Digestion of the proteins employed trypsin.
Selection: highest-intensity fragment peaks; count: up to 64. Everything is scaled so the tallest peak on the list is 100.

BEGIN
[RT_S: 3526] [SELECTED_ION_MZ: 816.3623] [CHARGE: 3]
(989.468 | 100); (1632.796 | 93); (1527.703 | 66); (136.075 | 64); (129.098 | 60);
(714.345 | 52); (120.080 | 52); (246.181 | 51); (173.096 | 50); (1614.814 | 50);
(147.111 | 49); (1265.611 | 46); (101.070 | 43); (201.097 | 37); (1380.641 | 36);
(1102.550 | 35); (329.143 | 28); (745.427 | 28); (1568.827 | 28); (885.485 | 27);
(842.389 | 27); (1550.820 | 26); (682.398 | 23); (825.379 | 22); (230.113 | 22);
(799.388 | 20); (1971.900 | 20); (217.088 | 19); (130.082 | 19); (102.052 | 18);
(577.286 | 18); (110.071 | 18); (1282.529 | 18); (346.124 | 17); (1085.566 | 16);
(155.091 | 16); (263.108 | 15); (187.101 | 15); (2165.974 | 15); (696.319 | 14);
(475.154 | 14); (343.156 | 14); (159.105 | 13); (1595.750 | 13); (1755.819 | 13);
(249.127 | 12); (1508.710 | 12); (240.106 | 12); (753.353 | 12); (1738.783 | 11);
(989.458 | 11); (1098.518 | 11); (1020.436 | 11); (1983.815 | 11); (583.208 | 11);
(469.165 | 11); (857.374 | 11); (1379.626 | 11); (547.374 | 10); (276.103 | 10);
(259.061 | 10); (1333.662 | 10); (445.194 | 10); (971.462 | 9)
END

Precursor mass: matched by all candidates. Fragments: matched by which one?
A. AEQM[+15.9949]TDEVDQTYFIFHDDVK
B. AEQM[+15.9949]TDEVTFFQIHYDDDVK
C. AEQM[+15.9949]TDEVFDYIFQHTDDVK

Choose C, AEQM[+15.9949]TDEVFDYIFQHTDDVK. Count the b and y ions that match: 6 for A, 6 for B and 13 for C.

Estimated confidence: near certain, 99%
Marked peaks: y1 147.111; y2 246.181; y5 577.286; y6 714.345; y7 842.389; y8 989.468; y9 1102.550; y10 1265.611; y11 1380.641; y12 1527.703; y14 1755.819; y16 1971.900; b3 329.143; y6-H2O 696.319; y7-NH3 825.379; y8-H2O 971.462; y14-NH3 1738.783; int. QM[+15.9949] 276.103; int. TDE 346.124; int. TDEV 445.194; int. HTDD 469.165; Imm-Q 101.070; Imm-H 110.071; Imm-F 120.080; Imm-Y 136.075